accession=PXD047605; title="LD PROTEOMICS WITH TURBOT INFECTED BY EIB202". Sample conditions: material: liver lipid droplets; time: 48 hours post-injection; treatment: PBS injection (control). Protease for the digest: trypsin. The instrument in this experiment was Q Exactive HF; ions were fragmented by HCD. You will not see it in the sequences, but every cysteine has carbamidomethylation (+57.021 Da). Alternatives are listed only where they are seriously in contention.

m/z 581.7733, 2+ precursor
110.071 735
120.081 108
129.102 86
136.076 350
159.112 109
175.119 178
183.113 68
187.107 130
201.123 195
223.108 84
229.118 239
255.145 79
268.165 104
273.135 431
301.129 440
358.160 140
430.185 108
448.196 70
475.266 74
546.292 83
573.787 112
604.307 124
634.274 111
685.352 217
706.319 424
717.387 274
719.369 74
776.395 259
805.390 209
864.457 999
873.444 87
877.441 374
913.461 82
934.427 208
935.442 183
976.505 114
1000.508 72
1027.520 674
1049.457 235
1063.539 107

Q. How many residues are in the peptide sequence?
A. Residues: 9.

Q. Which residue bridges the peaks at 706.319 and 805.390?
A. Observed difference: 99.071. Matching residue: valine (V). Residue mass: 99.068.

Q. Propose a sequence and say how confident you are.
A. LDEVCEELR
Estimated probability: 0.99

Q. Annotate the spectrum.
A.
mz,ion
175.119,y(1)
201.123,a(2)
229.118,b(2)
358.160,b(3)
546.292,y(4)
706.319,y(5)
805.390,y(6)
934.427,y(7)
1049.457,y(8)

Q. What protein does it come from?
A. Putative ribosome-binding protein 1-like (SMAX5B_016845, A0A2U9CDR0), residues 597 to 605 (not unique: other genes encoding it, 2).

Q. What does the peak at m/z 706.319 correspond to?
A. m/z 706.319 = y(5); the last 5 residues (CEELR), charge 1+.

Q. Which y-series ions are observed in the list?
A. y1, y4, y5, y6, y7 and y8.